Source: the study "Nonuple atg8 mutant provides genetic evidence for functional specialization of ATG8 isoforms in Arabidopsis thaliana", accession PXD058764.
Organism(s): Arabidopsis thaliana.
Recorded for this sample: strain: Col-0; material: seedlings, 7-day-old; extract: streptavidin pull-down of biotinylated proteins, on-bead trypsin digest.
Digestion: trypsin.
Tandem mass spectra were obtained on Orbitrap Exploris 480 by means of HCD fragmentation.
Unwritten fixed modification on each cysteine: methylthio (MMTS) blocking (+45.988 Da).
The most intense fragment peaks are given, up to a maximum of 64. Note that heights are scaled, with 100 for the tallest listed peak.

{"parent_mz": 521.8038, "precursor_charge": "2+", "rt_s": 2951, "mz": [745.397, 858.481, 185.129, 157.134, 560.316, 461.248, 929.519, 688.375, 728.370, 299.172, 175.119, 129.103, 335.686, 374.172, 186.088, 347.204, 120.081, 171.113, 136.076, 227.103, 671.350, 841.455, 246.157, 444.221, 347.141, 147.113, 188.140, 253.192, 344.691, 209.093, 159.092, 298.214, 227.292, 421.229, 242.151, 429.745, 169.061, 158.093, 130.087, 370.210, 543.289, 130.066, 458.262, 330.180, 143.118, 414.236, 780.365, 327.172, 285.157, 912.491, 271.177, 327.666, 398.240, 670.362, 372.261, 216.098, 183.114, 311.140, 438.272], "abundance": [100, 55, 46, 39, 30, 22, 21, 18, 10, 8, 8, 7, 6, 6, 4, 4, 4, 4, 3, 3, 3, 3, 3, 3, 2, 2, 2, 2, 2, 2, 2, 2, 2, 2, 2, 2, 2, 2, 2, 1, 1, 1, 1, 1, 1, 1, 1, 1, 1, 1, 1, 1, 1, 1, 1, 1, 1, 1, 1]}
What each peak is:
* 175.119 = y1+ +R
* 246.157 = y2+ +A
* 347.204 = y3+ +T
* 461.248 = y4+ +N
* 560.316 = y5+ +V
* 688.375 = y6+ +Q
* 344.691 = y6++
* 745.397 = y7+ +G
* 858.481 = y8+ +L
* 429.745 = y8++
* 929.519 = y9+ +A
* 185.129 = b2+ +LA
* 298.214 = b3+ +L
* 158.093 = y1-NH3+
* 330.180 = y3-NH3+
* 444.221 = y4-NH3+
* 543.289 = y5-NH3+
* 670.362 = y6-H2O+
* 671.350 = y6-NH3+
* 335.686 = y6-H2O++
* 728.370 = y7-NH3+
* 841.455 = y8-NH3+
* 421.229 = y8-NH3++
* 912.491 = y9-NH3+
* 157.134 = a2+
* 143.118 = LG-CO internal
* 171.113 = LG internal
* 186.088 = GQ internal
* 216.098 = NT internal
* 242.151 = ALG internal
* 285.157 = GQV internal
* 299.172 = LGQ internal
* 370.210 = ALGQ internal
* 398.240 = LGQV internal
Possible peptides: {"LALGQVNTAR": "99%"}
Formula: C44H79N15O14 | Calculated mass: 1041.5931 Da | Precursor error: -0.0 ppm | Cleavages seen: 9 of 9 | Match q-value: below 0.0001 | Precursor neutral mass: 1041.593 Da | Order not shown by the fragments: none